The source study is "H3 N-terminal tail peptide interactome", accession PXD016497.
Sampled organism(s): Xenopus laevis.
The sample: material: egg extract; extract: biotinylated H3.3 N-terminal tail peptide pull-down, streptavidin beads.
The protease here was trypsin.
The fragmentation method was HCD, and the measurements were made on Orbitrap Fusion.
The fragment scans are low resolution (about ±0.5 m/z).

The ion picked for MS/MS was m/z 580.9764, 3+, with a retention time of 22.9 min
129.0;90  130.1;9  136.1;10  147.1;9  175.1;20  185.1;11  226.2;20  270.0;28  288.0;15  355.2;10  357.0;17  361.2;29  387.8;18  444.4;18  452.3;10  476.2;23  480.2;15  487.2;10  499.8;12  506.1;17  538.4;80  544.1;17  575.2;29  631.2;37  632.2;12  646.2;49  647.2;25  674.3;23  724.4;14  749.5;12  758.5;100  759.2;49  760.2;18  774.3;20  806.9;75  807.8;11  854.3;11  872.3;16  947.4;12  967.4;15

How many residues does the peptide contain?
Number of residues: 16.

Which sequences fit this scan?
KPPASEDELKAVDVSR 99%

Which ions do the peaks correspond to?
y1 (175.1), b2 (226.2), y3 (361.2), y7++ (387.8), y8++ (444.4), y4 (476.2), y9-H2O++ or y14-H2O+++ (499.8), y14+++ (506.1), y15+++ (538.4), y5 (575.2), y11++ (631.2), y6 (646.2), y6 iso1 (647.2), y12++ (674.3), y14++ (758.5), y7 (774.3), y15++ (806.9), b8 (854.3), b9 (967.4)

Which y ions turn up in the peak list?
y1, y3, y4, y5, y6, y7, y8, y11, y12, y14 and y15.

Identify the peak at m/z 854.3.
That peak, m/z 854.3, is b8: the first 8 residues (KPPASEDE), charge 1+.

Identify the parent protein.
Aminoacyl tRNA synthetase complex-interacting multifunctional protein 1 S homeolog isoform X1 (aimp1.S, A0A8J0TR51), residues 167 to 182; number of other genes with the same peptide: 1.

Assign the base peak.
It is y14++ at m/z 758.5: the last 14 residues (PASEDELKAVDVSR), charge 2+.